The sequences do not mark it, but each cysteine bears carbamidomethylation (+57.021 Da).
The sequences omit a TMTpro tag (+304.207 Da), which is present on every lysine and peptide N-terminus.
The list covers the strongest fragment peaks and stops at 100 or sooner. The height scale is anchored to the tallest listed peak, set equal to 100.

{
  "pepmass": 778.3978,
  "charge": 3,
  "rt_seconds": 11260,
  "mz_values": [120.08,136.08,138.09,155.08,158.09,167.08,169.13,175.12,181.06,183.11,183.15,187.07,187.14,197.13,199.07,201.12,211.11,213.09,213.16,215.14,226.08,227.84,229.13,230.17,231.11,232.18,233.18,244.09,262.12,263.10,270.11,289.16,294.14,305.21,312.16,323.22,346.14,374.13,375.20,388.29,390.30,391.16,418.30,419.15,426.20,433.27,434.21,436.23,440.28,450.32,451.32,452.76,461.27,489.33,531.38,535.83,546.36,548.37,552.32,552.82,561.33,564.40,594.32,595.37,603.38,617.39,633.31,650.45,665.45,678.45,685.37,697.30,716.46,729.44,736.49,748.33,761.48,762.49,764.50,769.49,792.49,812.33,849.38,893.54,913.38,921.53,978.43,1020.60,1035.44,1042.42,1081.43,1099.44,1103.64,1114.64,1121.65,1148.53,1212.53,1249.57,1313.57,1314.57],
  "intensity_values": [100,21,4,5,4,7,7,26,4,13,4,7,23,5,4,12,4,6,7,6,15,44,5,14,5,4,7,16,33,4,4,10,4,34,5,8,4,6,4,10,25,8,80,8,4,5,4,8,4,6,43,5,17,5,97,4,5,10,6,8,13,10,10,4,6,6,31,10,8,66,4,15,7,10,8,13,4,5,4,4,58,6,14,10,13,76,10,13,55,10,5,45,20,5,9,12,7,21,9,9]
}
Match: ILFNEVTIGETDNM[+15.9949]FNR (very high)
Chemical formula: C96[13C]7H162N24[15N]2O33S
Calculated mass: 2332.1694 Da
Error: +0.9 ppm
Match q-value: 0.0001
Observed mass: 2332.172 Da
Order not fixed by the main ion series: N13-M14
Peaks accounted for:
120.08 → F immonium
158.09 → y1-NH3
175.12 → y1
183.11 → int VT-H2O
187.07 → int GE
187.14 → int TI-CO
197.13 → int TI-H2O
201.12 → int VT
215.14 → int TI
226.08 → int NE-H2O
244.09 → int NE
262.12 → int FN
289.16 → y2
305.21 → cleaved tag
375.20 → int LFN
390.30 → a1
391.16 → int FNE
418.30 → b1
436.23 → y3
531.38 → b2
633.31 → y5-CH4SO
650.45 → a3
678.45 → b3
697.30 → y5
748.33 → y6-CH4SO
764.50 → a4
792.49 → b4
812.33 → y6
849.38 → y7-CH4SO
893.54 → a5
913.38 → y7
921.53 → b5
978.43 → y8-CH4SO
1020.60 → b6
1035.44 → y9-CH4SO
1042.42 → y8
1081.43 → y9-H2O
1099.44 → y9
1103.64 → b7-H2O
1121.65 → b7
1148.53 → y10-CH4SO
1212.53 → y10
1249.57 → y11-CH4SO
1313.57 → y11
1314.57 → y11+i

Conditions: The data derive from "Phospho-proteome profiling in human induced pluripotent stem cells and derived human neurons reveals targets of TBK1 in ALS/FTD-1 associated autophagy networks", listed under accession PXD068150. Sample from Homo sapiens. Sample details: method: TMTpro 18-plex, Orbitrap HCD MS2. Cleavage enzyme: trypsin. Acquired with HCD fragmentation.